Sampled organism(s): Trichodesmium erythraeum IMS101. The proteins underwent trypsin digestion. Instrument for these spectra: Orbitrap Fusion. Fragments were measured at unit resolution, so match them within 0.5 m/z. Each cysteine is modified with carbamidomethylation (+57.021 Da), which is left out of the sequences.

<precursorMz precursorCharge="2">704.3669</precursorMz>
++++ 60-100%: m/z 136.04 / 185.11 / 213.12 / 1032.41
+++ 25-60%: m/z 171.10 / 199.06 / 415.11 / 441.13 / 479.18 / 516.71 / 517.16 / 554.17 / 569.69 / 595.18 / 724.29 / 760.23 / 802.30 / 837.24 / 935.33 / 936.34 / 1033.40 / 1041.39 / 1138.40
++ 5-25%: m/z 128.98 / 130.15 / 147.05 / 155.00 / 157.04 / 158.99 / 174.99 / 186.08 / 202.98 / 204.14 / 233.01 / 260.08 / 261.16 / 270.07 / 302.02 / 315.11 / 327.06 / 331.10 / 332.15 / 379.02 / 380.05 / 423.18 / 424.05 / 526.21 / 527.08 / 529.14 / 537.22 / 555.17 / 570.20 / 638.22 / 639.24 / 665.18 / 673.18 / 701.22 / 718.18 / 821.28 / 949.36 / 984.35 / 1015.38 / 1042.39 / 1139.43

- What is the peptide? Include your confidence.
  VLYPNDNIFQGK 99%

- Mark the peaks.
  y1-H2O	128.98
immonium Y	136.04
y1	147.05
a2	185.11
y2	204.14
b2	213.12
y3-NH3	315.11
y3	332.15
y4	479.18
y9²⁺	516.71
b5-NH3	570.20
y7	821.28
y8	935.33
y8 isotope	936.34
y9-NH3	1015.38
y9	1032.41
y9 isotope	1033.40

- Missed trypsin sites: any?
  Count: 0.

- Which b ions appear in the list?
  b2.